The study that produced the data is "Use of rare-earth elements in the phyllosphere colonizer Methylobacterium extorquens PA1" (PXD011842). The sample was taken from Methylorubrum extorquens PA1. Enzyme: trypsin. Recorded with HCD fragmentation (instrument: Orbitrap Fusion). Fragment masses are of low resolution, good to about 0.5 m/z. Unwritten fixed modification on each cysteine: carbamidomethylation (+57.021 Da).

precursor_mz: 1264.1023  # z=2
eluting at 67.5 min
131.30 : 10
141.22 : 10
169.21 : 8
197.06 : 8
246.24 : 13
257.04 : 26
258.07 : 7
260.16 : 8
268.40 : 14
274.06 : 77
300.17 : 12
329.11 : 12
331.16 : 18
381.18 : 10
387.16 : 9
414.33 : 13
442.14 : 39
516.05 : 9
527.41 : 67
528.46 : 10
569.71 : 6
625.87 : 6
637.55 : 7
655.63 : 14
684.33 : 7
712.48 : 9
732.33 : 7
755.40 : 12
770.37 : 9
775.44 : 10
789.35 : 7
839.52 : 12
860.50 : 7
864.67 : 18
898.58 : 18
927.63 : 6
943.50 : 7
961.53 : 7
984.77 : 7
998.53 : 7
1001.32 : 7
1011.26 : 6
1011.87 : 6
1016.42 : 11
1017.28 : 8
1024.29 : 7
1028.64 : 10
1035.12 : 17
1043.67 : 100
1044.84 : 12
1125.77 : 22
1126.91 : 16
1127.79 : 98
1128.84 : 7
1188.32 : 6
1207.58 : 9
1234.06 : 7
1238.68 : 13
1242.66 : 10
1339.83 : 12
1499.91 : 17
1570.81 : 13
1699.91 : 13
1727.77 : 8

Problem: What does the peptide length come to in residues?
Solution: Residue count: 22.

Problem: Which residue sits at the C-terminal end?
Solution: K, that is, lysine.

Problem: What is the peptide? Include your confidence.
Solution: ICPAPCEEACTLNLENQPVAIK (prob. 0.99)

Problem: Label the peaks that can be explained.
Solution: 260.16 [y2] | 331.16 [y3] | 527.41 [y5] | 655.63 [y6] | 898.58 [y8] | 1125.77 [y10] | 1238.68 [y11] | 1339.83 [y12] | 1499.91 [y13] | 1570.81 [y14] | 1699.91 [y15] | 1043.67 [y18++] | 1127.79 [y20++] | 1207.58 [y21++] | 274.06 [b2] | 442.14 [b4] | 1028.64 [b9] | 1188.32 [b10] | 637.55 [y6-H2O] | 246.24 [a2] | 414.33 [a4] | 528.46 [y5 13C] | 1126.91 [y10 13C]